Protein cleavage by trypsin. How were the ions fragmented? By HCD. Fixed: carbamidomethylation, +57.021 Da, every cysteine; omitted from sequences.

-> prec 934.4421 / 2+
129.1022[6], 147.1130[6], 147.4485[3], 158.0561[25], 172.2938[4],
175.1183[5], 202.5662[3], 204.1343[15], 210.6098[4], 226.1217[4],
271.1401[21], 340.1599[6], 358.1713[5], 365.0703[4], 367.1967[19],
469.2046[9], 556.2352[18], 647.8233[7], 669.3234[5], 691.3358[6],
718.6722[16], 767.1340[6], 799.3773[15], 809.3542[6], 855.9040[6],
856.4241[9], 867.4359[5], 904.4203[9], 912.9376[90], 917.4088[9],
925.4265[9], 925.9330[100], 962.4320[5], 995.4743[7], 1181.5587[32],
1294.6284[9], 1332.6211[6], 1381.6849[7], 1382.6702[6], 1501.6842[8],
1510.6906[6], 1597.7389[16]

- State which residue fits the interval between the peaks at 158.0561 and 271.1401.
  Subtraction gives 113.0840, which matches the residue mass of leucine or isoleucine (L/I) (113.0841).

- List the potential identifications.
  1) [Carbamyl]-NISESLGEQNRTEYGK [0.99]

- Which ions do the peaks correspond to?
  129.1022 = y1-H2O | 147.1130 = y1 | 158.0561 = b1 | 204.1343 = y2 | 271.1401 = b2 | 340.1599 = b3-H2O | 358.1713 = b3 | 367.1967 = y3 | 469.2046 = b4-H2O | 556.2352 = b5-H2O | 647.8233 = y11 2+ | 669.3234 = b6-H2O | 691.3358 = y12 2+ | 799.3773 = y14 2+ | 855.9040 = y15 2+ | 867.4359 = y7 | 925.4265 = precursor-H2O 2+ | 925.9330 = precursor-NH3 2+ | 995.4743 = y8 | 1181.5587 = y10 | 1294.6284 = y11 | 1381.6849 = y12 | 1501.6842 = b13 | 1510.6906 = y13 | 1597.7389 = y14

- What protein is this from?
  DNA endonuclease RBBP8 (RBBP8, Q99708), residues 411 to 426.

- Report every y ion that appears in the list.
  y1, y2, y3, y7, y8, y10, y11, y12, y13, y14 and y15.